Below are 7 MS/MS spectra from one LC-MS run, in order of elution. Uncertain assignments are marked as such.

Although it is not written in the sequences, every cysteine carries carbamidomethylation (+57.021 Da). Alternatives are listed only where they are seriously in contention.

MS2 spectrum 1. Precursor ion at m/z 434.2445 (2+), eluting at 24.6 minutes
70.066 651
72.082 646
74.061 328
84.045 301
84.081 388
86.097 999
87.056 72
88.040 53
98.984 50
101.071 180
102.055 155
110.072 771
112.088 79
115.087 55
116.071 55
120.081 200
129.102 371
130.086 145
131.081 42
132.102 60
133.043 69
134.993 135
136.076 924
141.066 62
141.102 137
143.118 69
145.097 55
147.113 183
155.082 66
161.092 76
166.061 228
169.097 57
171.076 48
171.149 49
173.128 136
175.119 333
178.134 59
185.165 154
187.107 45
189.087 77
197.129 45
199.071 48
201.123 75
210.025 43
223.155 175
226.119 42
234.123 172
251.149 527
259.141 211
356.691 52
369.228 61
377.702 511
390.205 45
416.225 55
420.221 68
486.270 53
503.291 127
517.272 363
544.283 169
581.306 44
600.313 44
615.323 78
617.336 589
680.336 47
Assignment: LHNLNTR
Confidence: highly likely, 85%
Other contenders: none
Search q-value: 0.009
Fragment assignments:
70.066 651 ?
72.082 646 ?
74.061 328 immonium T
84.045 301 ?
84.081 388 ?
86.097 999 immonium L/I
87.056 72 immonium N
88.040 53 ?
98.984 50 ?
101.071 180 ?
102.055 155 ?
110.072 771 immonium H
112.088 79 immonium R-NH3
115.087 55 ?
116.071 55 ?
120.081 200 ?
129.102 371 ?
130.086 145 ?
131.081 42 ?
132.102 60 ?
133.043 69 ?
134.993 135 ?
136.076 924 ?
141.066 62 ?
141.102 137 ?
143.118 69 ?
145.097 55 ?
147.113 183 ?
155.082 66 ?
161.092 76 ?
166.061 228 ?
169.097 57 ?
171.076 48 ?
171.149 49 ?
173.128 136 ?
175.119 333 y1
178.134 59 ?
185.165 154 ?
187.107 45 ?
189.087 77 ?
197.129 45 ?
199.071 48 ?
201.123 75 ?
210.025 43 ?
223.155 175 a2
226.119 42 ?
234.123 172 ?
251.149 527 b2
259.141 211 y2-NH3
356.691 52 ?
369.228 61 ?
377.702 511 y6^2
390.205 45 y3
416.225 55 ?
420.221 68 ?
486.270 53 y4-NH3
503.291 127 y4
517.272 363 ?
544.283 169 ?
581.306 44 ?
600.313 44 y5-NH3
615.323 78 ?
617.336 589 y5
680.336 47 ?

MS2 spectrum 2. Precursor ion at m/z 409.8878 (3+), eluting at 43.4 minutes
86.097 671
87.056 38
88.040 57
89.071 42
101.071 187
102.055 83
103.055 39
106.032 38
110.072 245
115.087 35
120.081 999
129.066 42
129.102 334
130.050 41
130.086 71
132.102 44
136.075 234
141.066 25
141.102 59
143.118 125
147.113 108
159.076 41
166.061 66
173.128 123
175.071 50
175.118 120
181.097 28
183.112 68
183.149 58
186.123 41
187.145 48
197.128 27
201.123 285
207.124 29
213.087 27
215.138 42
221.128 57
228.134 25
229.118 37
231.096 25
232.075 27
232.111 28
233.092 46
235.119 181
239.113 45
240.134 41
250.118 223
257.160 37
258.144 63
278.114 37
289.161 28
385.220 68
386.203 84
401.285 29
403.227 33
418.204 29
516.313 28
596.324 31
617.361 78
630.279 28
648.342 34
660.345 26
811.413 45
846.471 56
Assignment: FPHTQTIQQK
Confidence: highly likely, 95%
Other contenders: none
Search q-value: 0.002
Fragment assignments:
86.097 671 immonium L/I
87.056 38 ?
88.040 57 ?
89.071 42 ?
101.071 187 immonium Q
102.055 83 ?
103.055 39 ?
106.032 38 ?
110.072 245 immonium H
115.087 35 ?
120.081 999 immonium F
129.066 42 ?
129.102 334 y1-H2O
130.050 41 ?
130.086 71 y1-NH3
132.102 44 ?
136.075 234 ?
141.066 25 ?
141.102 59 ?
143.118 125 ?
147.113 108 y1
159.076 41 ?
166.061 66 ?
173.128 123 ?
175.071 50 ?
175.118 120 ?
181.097 28 ?
183.112 68 ?
183.149 58 ?
186.123 41 ?
187.145 48 internal-TI-CO
197.128 27 internal-TI-H2O
201.123 285 ?
207.124 29 internal-PH-CO
213.087 27 ?
215.138 42 internal-TI
221.128 57 ?
228.134 25 ?
229.118 37 ?
231.096 25 ?
232.075 27 ?
232.111 28 ?
233.092 46 ?
235.119 181 internal-PH
239.113 45 internal-HT
240.134 41 ?
250.118 223 ?
257.160 37 y2-H2O
258.144 63 y2-NH3
278.114 37 ?
289.161 28 ?
385.220 68 y3-H2O
386.203 84 y3-NH3
401.285 29 ?
403.227 33 y3
418.204 29 ?
516.313 28 y4
596.324 31 ?
617.361 78 y5
630.279 28 ?
648.342 34 ?
660.345 26 ?
811.413 45 ?
846.471 56 y7

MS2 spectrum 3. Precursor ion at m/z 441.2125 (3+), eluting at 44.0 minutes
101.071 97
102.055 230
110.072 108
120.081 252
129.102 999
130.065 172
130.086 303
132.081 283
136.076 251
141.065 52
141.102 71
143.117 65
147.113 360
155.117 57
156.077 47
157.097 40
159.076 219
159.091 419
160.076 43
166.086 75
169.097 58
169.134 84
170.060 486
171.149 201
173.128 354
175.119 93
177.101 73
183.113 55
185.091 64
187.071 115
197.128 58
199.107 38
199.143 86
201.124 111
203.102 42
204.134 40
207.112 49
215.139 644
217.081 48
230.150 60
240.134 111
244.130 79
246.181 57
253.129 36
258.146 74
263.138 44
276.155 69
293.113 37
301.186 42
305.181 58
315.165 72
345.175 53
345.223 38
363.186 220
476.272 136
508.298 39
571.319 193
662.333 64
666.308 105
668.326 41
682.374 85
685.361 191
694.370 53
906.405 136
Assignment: WTKDEGELSEK
Confidence: highly likely, 95%
Other contenders: none
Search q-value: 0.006
Fragment assignments:
101.071 97 ?
102.055 230 immonium E
110.072 108 ?
120.081 252 ?
129.102 999 y1-H2O
130.065 172 ?
130.086 303 y1-NH3
132.081 283 ?
136.076 251 ?
141.065 52 ?
141.102 71 ?
143.117 65 ?
147.113 360 y1
155.117 57 ?
156.077 47 ?
157.097 40 ?
159.076 219 ?
159.091 419 immonium W
160.076 43 ?
166.086 75 ?
169.097 58 ?
169.134 84 ?
170.060 486 ?
171.149 201 ?
173.128 354 ?
175.119 93 ?
177.101 73 ?
183.113 55 ?
185.091 64 ?
187.071 115 ?
197.128 58 ?
199.107 38 ?
199.143 86 ?
201.124 111 ?
203.102 42 ?
204.134 40 ?
207.112 49 ?
215.139 644 ?
217.081 48 ?
230.150 60 ?
240.134 111 ?
244.130 79 ?
246.181 57 ?
253.129 36 ?
258.146 74 y2-H2O
263.138 44 ?
276.155 69 y2
293.113 37 ?
301.186 42 ?
305.181 58 ?
315.165 72 ?
345.175 53 y3-H2O
345.223 38 ?
363.186 220 y3
476.272 136 y4
508.298 39 ?
571.319 193 ?
662.333 64 y6
666.308 105 ?
668.326 41 ?
682.374 85 ?
685.361 191 ?
694.370 53 ?
906.405 136 y8

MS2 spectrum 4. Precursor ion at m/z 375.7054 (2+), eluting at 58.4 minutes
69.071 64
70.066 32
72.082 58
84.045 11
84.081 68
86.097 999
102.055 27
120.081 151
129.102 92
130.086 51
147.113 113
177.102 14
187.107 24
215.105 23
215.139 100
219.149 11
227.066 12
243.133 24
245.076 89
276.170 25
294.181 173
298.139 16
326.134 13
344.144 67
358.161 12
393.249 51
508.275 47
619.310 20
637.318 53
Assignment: not identified

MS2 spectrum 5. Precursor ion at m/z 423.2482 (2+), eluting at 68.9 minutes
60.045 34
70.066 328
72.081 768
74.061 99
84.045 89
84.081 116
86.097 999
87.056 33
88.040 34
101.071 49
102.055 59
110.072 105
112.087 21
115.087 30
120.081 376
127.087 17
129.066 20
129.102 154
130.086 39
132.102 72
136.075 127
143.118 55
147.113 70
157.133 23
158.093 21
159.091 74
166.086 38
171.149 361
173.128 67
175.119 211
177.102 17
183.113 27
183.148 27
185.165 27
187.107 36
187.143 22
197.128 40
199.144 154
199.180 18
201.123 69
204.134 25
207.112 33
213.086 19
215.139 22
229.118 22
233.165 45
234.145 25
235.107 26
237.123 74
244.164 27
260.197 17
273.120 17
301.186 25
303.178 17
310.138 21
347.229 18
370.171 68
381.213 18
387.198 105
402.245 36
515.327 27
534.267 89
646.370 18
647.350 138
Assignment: VVLFPDR
Confidence: about even, 55%
Other contenders: none
Fragment assignments:
60.045 34 ?
70.066 328 immonium P
72.081 768 immonium V
74.061 99 ?
84.045 89 ?
84.081 116 ?
86.097 999 immonium L/I
87.056 33 ?
88.040 34 immonium D
101.071 49 ?
102.055 59 ?
110.072 105 ?
112.087 21 immonium R-NH3
115.087 30 ?
120.081 376 immonium F
127.087 17 ?
129.066 20 ?
129.102 154 ?
130.086 39 ?
132.102 72 ?
136.075 127 ?
143.118 55 ?
147.113 70 ?
157.133 23 ?
158.093 21 y1-NH3
159.091 74 ?
166.086 38 ?
171.149 361 a2
173.128 67 ?
175.119 211 y1
177.102 17 ?
183.113 27 ?
183.148 27 ?
185.165 27 ?
187.107 36 ?
187.143 22 ?
197.128 40 ?
199.144 154 b2
199.180 18 ?
201.123 69 ?
204.134 25 ?
207.112 33 ?
213.086 19 internal-PD
215.139 22 ?
229.118 22 ?
233.165 45 ?
234.145 25 ?
235.107 26 ?
237.123 74 ?
244.164 27 ?
260.197 17 ?
273.120 17 y2-NH3
301.186 25 ?
303.178 17 ?
310.138 21 ?
347.229 18 ?
370.171 68 y3-NH3
381.213 18 ?
387.198 105 y3
402.245 36 ?
515.327 27 ?
534.267 89 y4
646.370 18 ?
647.350 138 y5

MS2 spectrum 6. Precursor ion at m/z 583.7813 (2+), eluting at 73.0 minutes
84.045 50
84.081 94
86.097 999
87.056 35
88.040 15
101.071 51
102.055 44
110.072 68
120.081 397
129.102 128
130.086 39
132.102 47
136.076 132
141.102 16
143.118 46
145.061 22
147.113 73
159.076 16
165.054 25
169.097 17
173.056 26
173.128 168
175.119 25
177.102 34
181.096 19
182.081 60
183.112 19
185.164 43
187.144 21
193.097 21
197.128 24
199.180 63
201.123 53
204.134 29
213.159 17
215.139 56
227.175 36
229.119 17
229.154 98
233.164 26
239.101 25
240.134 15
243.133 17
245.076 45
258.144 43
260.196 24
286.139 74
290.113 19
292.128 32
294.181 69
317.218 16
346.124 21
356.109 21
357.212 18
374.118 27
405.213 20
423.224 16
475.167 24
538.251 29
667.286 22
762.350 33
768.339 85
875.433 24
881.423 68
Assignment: DGIITEDEFK
Confidence: almost certain, 98%
Other contenders: none
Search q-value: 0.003
Fragment assignments:
84.045 50 immonium E-H2O
84.081 94 immonium K-NH3
86.097 999 immonium L/I
87.056 35 ?
88.040 15 a1
101.071 51 ?
102.055 44 immonium E
110.072 68 ?
120.081 397 immonium F
129.102 128 y1-H2O
130.086 39 y1-NH3
132.102 47 ?
136.076 132 ?
141.102 16 ?
143.118 46 ?
145.061 22 a2
147.113 73 y1
159.076 16 ?
165.054 25 ?
169.097 17 ?
173.056 26 b2
173.128 168 ?
175.119 25 ?
177.102 34 ?
181.096 19 ?
182.081 60 ?
183.112 19 ?
185.164 43 ?
187.144 21 internal-IT-CO
193.097 21 ?
197.128 24 internal-IT-H2O
199.180 63 internal-II-CO
201.123 53 ?
204.134 29 ?
213.159 17 ?
215.139 56 internal-IT
227.175 36 internal-II
229.119 17 ?
229.154 98 ?
233.164 26 ?
239.101 25 ?
240.134 15 ?
243.133 17 ?
245.076 45 internal-ED
258.144 43 a3
260.196 24 ?
286.139 74 b3
290.113 19 ?
292.128 32 ?
294.181 69 y2
317.218 16 ?
346.124 21 internal-TED
356.109 21 internal-EDE-H2O
357.212 18 ?
374.118 27 internal-EDE
405.213 20 y3-H2O
423.224 16 y3
475.167 24 internal-TEDE
538.251 29 y4
667.286 22 y5
762.350 33 ?
768.339 85 y6
875.433 24 ?
881.423 68 y7

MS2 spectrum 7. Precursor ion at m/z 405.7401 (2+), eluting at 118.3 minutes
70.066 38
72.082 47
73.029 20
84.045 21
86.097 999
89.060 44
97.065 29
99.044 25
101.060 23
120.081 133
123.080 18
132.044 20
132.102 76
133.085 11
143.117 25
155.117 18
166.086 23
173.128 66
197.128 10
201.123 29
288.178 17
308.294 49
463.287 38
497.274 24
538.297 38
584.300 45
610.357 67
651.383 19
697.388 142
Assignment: ISFTSKK
Confidence: less likely, 35%
Other contenders: none
Fragment assignments:
70.066 38 ?
72.082 47 ?
73.029 20 ?
84.045 21 ?
86.097 999 immonium L/I
89.060 44 ?
97.065 29 ?
99.044 25 ?
101.060 23 ?
120.081 133 immonium F
123.080 18 ?
132.044 20 ?
132.102 76 ?
133.085 11 ?
143.117 25 ?
155.117 18 ?
166.086 23 ?
173.128 66 a2
197.128 10 ?
201.123 29 b2
288.178 17 ?
308.294 49 ?
463.287 38 y4
497.274 24 ?
538.297 38 ?
584.300 45 ?
610.357 67 y5
651.383 19 ?
697.388 142 y6

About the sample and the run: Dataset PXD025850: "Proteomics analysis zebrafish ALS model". Organism of origin: Danio rerio. Proteomics of 6 day old zebrafish larvae comparing a stable C9orf72 knockdown line (C9-miR, synthetic miRNA) with wild-type siblings. The study asks how reduced C9orf72 function alters the larval proteome in an ALS/FTD model. Sample conditions: material: whole larvae; time: 6 days post fertilization. The protease here was trypsin. The peptides were measured on Q Exactive.